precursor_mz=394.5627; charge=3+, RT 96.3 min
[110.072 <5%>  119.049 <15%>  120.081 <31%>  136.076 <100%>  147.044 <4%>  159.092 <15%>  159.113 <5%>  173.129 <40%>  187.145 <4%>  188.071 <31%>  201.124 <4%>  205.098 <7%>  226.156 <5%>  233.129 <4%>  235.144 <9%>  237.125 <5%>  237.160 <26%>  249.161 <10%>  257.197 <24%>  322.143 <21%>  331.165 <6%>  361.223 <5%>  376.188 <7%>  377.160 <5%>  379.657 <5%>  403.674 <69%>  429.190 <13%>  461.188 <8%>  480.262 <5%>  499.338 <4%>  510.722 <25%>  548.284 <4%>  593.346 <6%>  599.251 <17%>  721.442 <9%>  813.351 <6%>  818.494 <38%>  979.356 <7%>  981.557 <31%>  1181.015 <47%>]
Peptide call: SIYPKLKFW
Confidence in the match: near certain, 99%
Monoisotopic mass: 1180.6645 Da | Mass error: +1.5 ppm | Matched intensity: 43% | Backbone bonds with an ion: 6 of 8 | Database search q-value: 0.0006 | Measured neutral mass: 1180.666 Da
Interpreted peaks: 120.081 (immonium F), 136.076 (immonium Y), 159.092 (immonium W), 173.129 (a2), 201.124 (b2), 205.098 (y1), 226.156 (internal PK), 361.223 (y5^2), 480.262 (y3), 593.346 (y4), 721.442 (y5), 818.494 (y6), 981.557 (y7)

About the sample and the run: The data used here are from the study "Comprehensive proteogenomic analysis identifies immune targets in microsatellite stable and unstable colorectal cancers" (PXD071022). The sample was sourced from Homo sapiens. Recorded for this sample: material: primary tumor tissue (colon); clinical group: colorectal adenocarcinoma; extract: HLA class I peptides (W6/32 immunoprecipitation). Enzyme: none (no digestion step). Source instrument: Orbitrap Ascend.